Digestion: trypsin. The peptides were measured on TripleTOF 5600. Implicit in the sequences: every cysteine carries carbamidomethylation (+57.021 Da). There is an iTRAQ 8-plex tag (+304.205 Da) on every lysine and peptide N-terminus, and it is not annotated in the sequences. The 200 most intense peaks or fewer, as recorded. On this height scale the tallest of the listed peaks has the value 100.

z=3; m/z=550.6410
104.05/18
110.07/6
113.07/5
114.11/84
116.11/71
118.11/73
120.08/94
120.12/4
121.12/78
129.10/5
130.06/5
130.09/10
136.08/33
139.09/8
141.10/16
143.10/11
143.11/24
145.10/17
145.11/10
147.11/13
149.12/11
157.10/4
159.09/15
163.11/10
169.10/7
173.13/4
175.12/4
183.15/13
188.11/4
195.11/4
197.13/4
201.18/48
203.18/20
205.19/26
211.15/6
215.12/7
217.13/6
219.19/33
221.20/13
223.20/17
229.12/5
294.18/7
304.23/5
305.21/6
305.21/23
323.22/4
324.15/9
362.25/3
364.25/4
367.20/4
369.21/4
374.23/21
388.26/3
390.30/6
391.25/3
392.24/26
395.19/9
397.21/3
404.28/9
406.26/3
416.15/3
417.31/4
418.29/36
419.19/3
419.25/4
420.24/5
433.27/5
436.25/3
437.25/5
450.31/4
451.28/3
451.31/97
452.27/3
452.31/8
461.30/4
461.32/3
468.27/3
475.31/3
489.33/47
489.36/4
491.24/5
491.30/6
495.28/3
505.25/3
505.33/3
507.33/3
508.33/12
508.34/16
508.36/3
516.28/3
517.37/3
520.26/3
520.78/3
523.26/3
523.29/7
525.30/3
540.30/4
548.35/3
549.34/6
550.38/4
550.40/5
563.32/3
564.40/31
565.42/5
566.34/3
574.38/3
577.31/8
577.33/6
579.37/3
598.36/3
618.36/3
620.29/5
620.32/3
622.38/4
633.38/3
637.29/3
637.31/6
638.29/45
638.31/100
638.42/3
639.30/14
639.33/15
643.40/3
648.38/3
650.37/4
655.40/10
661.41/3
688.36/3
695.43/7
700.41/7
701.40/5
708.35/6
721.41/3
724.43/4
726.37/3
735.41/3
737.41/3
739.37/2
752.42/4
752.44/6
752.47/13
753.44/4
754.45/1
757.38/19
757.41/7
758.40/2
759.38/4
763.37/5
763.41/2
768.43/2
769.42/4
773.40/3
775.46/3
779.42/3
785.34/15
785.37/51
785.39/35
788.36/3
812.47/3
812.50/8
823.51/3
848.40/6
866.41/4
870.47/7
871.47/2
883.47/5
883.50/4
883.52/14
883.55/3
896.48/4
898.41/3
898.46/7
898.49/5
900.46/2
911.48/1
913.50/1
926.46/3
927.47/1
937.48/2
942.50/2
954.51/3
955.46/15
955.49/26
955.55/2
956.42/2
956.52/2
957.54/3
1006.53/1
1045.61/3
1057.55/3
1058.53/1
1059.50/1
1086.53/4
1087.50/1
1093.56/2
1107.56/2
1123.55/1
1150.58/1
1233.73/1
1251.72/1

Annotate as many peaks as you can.
ion	m/z
y(1)	451.31
y(2)	564.40
y(4)	752.47
b(1)	392.24
b(2)	523.29
b(3)	638.31
b(4)	785.39
b(5)	898.46
b(6)	955.49
b(7)	1086.53
b(3)-H2O	620.32
b(6)-H2O	937.48
a(1)	364.25
a(5)	870.47
a(7)	1058.53
Imm-M	104.05
tag ion	305.21
reporter ion	114.11
reporter ion	116.11
reporter ion	118.11
reporter ion	121.12

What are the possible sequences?
SMDFIGMIK, very strong

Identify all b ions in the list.
b1, b2, b3, b4, b5, b6 and b7.

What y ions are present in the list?
y1, y2 and y4.

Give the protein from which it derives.
VPS35 endosomal protein-sorting factor-like (VPS35L, A0ABI7ZDQ0), residues 439 to 447.